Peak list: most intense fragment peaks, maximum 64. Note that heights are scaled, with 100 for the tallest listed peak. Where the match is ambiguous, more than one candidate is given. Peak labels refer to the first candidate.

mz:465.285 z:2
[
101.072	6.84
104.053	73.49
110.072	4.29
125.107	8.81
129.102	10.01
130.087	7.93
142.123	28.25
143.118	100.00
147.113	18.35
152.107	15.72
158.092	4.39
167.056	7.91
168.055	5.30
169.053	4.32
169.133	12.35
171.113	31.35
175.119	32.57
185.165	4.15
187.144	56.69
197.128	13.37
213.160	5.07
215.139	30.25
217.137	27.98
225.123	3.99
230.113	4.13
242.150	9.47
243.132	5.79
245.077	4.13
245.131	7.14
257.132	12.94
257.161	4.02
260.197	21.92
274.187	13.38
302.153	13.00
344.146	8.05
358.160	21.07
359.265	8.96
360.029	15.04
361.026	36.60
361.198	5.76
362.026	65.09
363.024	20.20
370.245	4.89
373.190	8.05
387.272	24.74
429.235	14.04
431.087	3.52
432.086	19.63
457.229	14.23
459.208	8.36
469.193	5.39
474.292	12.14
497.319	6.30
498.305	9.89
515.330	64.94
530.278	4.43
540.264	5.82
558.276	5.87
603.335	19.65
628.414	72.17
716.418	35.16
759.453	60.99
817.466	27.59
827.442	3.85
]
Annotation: 101.07 -> Imm-Q | 104.05 -> Imm-M | 143.12 -> a2 | 158.09 -> y1-NH3 | 171.11 -> b2 | 175.12 -> y1 | 185.17 -> internal LV-CO | 213.16 -> internal LV | 217.14 -> internal LM-CO | 242.15 -> internal LQ | 245.13 -> internal LM | 257.16 -> y2-NH3 | 274.19 -> y2 | 302.15 -> b3 | 370.25 -> y3-NH3 | 373.19 -> internal MLQ | 387.27 -> y3 | 497.32 -> y4-H2O | 498.31 -> y4-NH3 | 515.33 -> y4 | 628.41 -> y5 | 759.45 -> y6
Candidate: GLMLQLVR (confidence 0.99)
Modified residues: none; Chemical formula: C41H76N12O10S; Matched intensity: 48%; Bond coverage: 6 of 7; Protein match: Central apparatus associated protein C1a-32 (CHLRE_09g389282v5, Q45QX5); Taxon: Chlamydomonas reinhardtii; Order not shown by the fragments: G1-L2

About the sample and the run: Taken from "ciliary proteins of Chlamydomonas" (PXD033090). The origin of the sample is Chlamydomonas reinhardtii. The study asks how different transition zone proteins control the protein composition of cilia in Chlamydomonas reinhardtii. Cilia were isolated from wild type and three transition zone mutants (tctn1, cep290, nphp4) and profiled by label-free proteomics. Conditions of this sample: strain: 21gr (CC-1690, mt+); genotype: wild type; material: cilia. Digest: trypsin. Note that the data were acquired on Q Exactive HF with HCD fragmentation.